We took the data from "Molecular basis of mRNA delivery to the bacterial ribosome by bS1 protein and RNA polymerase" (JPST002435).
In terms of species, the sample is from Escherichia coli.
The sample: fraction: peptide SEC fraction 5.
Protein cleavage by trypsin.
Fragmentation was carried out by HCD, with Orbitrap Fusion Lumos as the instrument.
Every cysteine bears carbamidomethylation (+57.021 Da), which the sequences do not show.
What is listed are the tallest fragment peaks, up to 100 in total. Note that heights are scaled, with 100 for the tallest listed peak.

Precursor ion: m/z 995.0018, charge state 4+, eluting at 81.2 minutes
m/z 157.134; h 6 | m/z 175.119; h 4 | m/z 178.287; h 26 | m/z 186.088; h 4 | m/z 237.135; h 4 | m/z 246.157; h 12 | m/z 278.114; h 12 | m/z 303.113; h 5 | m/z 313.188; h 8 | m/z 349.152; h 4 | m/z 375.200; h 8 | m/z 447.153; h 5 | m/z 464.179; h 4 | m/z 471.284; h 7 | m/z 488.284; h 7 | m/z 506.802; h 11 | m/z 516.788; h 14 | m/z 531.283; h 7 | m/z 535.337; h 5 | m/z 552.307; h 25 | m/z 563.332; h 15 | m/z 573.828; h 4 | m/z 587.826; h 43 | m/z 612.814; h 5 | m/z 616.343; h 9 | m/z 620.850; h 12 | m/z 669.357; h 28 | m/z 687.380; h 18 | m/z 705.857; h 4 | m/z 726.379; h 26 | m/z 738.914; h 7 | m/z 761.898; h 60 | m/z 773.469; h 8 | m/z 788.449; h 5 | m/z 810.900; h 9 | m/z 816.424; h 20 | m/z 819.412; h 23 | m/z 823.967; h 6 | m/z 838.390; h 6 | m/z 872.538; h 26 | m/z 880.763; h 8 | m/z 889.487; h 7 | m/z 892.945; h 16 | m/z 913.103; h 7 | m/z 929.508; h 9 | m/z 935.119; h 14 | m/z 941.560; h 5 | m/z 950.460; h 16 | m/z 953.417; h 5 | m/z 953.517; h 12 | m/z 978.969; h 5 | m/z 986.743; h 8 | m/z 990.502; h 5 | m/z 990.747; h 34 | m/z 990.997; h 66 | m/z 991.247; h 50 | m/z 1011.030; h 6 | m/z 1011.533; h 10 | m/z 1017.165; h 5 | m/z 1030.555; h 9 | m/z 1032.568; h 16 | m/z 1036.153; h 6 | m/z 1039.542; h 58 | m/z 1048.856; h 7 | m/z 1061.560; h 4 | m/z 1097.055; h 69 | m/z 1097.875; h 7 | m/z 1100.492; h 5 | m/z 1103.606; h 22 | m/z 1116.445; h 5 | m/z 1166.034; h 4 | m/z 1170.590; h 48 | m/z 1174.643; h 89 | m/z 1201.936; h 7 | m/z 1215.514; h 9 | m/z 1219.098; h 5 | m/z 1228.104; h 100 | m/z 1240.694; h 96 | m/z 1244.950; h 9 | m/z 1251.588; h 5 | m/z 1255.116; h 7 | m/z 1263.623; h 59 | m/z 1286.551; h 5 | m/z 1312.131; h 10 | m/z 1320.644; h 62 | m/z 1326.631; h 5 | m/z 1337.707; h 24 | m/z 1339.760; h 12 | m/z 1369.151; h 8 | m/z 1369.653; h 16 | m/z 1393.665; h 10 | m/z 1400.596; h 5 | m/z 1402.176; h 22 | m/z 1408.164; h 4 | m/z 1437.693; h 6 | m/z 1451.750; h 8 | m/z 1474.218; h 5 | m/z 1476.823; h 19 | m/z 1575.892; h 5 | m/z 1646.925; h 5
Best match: AIQLHPLVCAAYNADFDGDQMAVHVPLTLEAQLEAR
Confidence in the match: secure, 99%
Modifications: only the fixed ones
Formula: C175H274N48O54S2
Calculated mass: 3975.9611 Da
Precursor mass error: +4.3 ppm
Bonds covered: 30 of 35
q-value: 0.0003
Protein match: DNA-directed RNA polymerase subunit beta' (rpoC, P0A8T8)
Taxon: Escherichia coli
Interpreted peaks: y(1) (175.119), y(2) (246.157), y(3) (375.200), y(4) (488.284), y(5) (616.343), y(6) (687.380), y(7) (816.424), y(8) (929.508), y(9) (1030.555), y(11) (1240.694), y(11)²⁺ (620.850), y(12) (1339.760), y(13) (1476.823), y(13)²⁺ (738.914), y(14) (1575.892), y(14)²⁺ (788.449), y(15) (1646.925), y(15)²⁺ (823.967), y(16)²⁺ (889.487), y(17)²⁺ (953.517), y(18)²⁺ (1011.030), y(19)²⁺ (1039.542), y(20)²⁺ (1097.055), y(21)²⁺ (1170.590), y(22)²⁺ (1228.104), y(23)²⁺ (1263.623), y(24)²⁺ (1320.644), y(24)³⁺ (880.763), y(25)²⁺ (1402.176), y(25)³⁺ (935.119), y(26)²⁺ (1437.693), b(3) (313.188), b(5) (563.332), b(7) (773.469), b(8) (872.538), b(9) (1032.568), b(9)²⁺ (516.788), b(10) (1103.606), b(10)²⁺ (552.307), b(11) (1174.643), b(11)²⁺ (587.826), b(12) (1337.707), b(12)²⁺ (669.357), b(13) (1451.750), b(13)²⁺ (726.379), b(14)²⁺ (761.898), b(15)²⁺ (819.412), b(16)²⁺ (892.945), b(17)²⁺ (950.460), b(18)²⁺ (978.969), b(21)²⁺ (1166.034), b(25)²⁺ (1369.151), b(25)³⁺ (913.103), b(27)²⁺ (1474.218), y(22)-H2O²⁺ (1219.098), y(23)-NH3²⁺ (1255.116), y(24)-NH3²⁺ (1312.131), y(25)-NH3²⁺ (1393.665), b(15)-NH3²⁺ (810.900), a(2) (157.134), a(5) (535.337), p-H2O⁴⁺ (990.502), p-NH3⁴⁺ (990.747), internal NA (186.088), internal VH (237.135), internal YN (278.114), internal CAA (303.113), internal AYN (349.152), internal YNAD (464.179), p-NH3⁴⁺ 13C (990.997), p-NH3⁴⁺ 13C2 (991.247), y(18)²⁺ 13C (1011.533), b(25)²⁺ 13C (1369.653)